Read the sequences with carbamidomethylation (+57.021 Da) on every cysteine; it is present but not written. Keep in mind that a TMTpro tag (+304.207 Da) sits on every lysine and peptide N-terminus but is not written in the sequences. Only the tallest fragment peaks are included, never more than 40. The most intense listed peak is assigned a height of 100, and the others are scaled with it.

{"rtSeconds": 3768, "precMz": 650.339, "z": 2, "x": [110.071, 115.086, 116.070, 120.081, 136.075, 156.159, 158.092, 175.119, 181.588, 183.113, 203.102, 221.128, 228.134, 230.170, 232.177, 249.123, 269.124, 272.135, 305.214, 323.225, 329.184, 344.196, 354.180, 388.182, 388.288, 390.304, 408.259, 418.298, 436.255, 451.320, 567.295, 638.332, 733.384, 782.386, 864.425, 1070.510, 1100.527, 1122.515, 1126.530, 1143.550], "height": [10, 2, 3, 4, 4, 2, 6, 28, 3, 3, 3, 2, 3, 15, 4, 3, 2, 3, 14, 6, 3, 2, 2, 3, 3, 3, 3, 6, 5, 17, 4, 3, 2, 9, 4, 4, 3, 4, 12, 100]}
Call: MMASGLTER
How sure: 99%
Runners-up: none
Modified residues: only the fixed ones | Cleavages seen: 5 of 8 | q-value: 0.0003
Explained peaks:
158.09  y1-NH3
175.12  y1
305.21  whole tag
329.18  internal-ASGL
388.18  y3-NH3
408.26  a1
436.26  b1
567.30  b2
638.33  b3
733.38  y7
782.39  b5
864.43  y8

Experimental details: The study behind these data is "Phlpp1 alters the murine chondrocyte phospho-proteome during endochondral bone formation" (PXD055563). The sample originates from Mus musculus. Recorded for this sample: material: chondrocytes; extract: total protein (unenriched); fraction: 06. Proteolytic enzyme: trypsin. Source instrument: Orbitrap Fusion Lumos.